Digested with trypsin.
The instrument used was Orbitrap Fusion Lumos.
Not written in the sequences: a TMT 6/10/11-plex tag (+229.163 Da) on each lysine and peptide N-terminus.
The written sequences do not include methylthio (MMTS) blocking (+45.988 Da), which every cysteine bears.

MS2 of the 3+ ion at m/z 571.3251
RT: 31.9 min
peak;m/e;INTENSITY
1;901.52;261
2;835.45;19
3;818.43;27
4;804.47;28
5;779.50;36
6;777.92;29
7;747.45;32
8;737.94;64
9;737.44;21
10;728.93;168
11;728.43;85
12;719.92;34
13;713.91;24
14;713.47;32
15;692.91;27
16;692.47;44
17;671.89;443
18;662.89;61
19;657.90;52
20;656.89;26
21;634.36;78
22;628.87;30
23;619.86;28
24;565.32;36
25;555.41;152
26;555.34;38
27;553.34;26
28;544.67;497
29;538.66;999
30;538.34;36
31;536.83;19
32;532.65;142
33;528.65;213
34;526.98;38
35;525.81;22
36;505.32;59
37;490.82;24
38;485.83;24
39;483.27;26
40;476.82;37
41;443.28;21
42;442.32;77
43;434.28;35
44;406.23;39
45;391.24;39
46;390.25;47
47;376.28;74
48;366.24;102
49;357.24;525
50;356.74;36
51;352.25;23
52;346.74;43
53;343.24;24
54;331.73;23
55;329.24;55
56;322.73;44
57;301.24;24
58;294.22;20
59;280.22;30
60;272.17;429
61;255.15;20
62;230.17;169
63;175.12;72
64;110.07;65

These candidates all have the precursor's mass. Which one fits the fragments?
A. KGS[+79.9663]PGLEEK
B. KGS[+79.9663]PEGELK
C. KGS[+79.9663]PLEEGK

Select A (KGS[+79.9663]PGLEEK).

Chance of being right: 99%
Assignments: 230.17: cleaved tag | 294.22: b1^2+ | 322.73: b2^2+ | 357.24: b3-98^2+ | 376.28: y1 | 406.23: b3^2+ | 434.28: b5-98^2+ | 483.27: b5^2+ | 490.82: b6-98^2+ | 505.32: y2 | 538.66: precursor-98^3+ | 555.34: b7-98^2+ | 565.32: precursor-18^3+ | 619.86: b8-98^2+ | 634.36: y3 | 713.47: b3-98 | 747.45: y4 | 804.47: y5 | 901.52: y6